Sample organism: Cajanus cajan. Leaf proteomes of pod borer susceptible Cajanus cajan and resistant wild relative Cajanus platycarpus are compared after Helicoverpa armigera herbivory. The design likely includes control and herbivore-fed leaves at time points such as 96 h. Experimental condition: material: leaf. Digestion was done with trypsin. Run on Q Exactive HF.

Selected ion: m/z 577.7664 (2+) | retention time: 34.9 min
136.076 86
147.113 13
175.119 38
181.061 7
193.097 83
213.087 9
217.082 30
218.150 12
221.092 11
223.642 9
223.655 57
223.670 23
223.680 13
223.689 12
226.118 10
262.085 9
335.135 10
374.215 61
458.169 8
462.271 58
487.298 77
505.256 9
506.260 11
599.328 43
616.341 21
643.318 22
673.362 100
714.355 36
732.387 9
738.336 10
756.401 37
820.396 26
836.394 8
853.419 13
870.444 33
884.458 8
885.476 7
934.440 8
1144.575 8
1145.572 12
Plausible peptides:
  GYNM[Oxidation]GELGAAR - confident, 99%
Modified residues: oxidation on M4 | Formula: C47H75N15O17S | Calculated mass: 1153.5186 Da | Precursor error: -0.3 ppm | Intensity explained: 57% | Backbone bonds with an ion: 7 of 10 | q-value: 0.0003 | From protein: Uncharacterized protein (KK1_013926, A0A151SUP1) | Protein positions: 595-605 | Species: Cajanus cajan | Measured neutral mass: 1153.518 Da
Marked peaks:
136.076 86 imm(Y)
147.113 13 n/a
175.119 38 y1
181.061 7 n/a
193.097 83 a2
213.087 9 n/a
217.082 30 n/a
218.150 12 n/a
221.092 11 b2
223.642 9 n/a
223.655 57 n/a
223.670 23 n/a
223.680 13 n/a
223.689 12 n/a
226.118 10 n/a
262.085 9 NM[Oxidation] internal
335.135 10 b3
374.215 61 y4
458.169 8 n/a
462.271 58 n/a
487.298 77 y5
505.256 9 n/a
506.260 11 n/a
599.328 43 n/a
616.341 21 y6
643.318 22 n/a
673.362 100 y7
714.355 36 n/a
732.387 9 n/a
738.336 10 n/a
756.401 37 y8-CH4SO
820.396 26 y8
836.394 8 n/a
853.419 13 n/a
870.444 33 y9-CH4SO
884.458 8 n/a
885.476 7 n/a
934.440 8 y9
1144.575 8 n/a
1145.572 12 n/a